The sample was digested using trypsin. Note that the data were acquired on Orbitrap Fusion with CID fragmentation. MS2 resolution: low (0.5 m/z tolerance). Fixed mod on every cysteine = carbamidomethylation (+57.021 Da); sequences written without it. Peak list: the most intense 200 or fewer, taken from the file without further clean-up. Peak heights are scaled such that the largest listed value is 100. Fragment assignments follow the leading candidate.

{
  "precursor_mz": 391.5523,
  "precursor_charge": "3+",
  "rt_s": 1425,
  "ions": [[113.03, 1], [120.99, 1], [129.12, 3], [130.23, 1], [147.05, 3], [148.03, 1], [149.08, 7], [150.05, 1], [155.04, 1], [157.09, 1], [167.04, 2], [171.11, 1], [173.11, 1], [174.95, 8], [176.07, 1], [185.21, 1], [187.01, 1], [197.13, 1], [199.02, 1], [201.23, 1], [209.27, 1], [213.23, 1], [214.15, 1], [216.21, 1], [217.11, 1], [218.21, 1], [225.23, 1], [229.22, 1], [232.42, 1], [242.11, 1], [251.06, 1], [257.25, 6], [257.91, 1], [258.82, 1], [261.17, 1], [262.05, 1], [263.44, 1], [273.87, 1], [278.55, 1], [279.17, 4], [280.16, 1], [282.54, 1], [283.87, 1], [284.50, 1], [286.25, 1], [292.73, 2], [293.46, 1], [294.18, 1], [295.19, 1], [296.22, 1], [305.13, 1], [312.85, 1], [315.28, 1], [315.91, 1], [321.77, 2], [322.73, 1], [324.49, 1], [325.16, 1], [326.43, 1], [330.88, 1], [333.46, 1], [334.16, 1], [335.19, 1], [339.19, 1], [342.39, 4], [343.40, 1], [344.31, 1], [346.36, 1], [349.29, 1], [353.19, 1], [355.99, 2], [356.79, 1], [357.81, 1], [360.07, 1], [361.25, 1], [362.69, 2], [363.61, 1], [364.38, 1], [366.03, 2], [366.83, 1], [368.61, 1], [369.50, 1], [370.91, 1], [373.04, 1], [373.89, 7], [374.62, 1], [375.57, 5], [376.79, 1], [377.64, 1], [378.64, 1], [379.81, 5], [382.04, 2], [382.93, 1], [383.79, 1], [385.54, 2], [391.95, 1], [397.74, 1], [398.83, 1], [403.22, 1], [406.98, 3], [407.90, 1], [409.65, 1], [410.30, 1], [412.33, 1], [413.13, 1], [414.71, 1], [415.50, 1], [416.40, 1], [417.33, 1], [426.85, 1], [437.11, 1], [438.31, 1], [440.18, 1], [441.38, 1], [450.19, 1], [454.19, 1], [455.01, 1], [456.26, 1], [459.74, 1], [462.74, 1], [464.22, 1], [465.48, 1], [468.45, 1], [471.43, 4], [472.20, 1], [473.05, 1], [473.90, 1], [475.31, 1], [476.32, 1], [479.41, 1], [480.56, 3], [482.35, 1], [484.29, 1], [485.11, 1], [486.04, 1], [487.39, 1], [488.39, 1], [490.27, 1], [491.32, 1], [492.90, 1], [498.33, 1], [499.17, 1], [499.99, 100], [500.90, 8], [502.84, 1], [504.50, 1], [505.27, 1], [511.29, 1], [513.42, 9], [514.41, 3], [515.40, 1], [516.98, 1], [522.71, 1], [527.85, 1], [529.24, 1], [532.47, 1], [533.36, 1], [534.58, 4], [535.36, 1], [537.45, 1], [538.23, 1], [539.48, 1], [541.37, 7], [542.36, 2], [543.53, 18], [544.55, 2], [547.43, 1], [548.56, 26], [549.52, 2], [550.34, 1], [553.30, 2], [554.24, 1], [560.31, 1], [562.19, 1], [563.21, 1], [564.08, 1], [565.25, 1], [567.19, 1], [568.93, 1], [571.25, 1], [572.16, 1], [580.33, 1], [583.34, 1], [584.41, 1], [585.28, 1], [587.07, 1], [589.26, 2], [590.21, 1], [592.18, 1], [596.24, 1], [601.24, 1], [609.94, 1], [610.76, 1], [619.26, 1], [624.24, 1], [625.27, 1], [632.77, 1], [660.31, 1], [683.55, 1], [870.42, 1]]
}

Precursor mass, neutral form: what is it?
It is 1171.635 Da, since (m/z − 1.00728) × 3 gives that value.

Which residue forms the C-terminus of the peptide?
Lysine, symbol K.

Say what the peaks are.
y4 = 513.42, y4^2+ = 257.25, y5^2+ +A = 292.73, y6^2+ +V = 342.39, y7^2+ +E = 406.98, y8^2+ +E = 471.43, y9^2+ +G = 499.99, y10^2+ +S = 543.53, b2 +SS = 174.95, y1-18 = 129.12, y4 isotope = 514.41

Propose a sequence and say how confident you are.
SSGEEVAPLRK [0.99]

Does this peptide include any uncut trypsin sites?
Missed sites: 1, after R10.

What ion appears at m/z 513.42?
At m/z 513.42 the ion is y4, which denotes the last 4 residues (PLRK), charge 1+.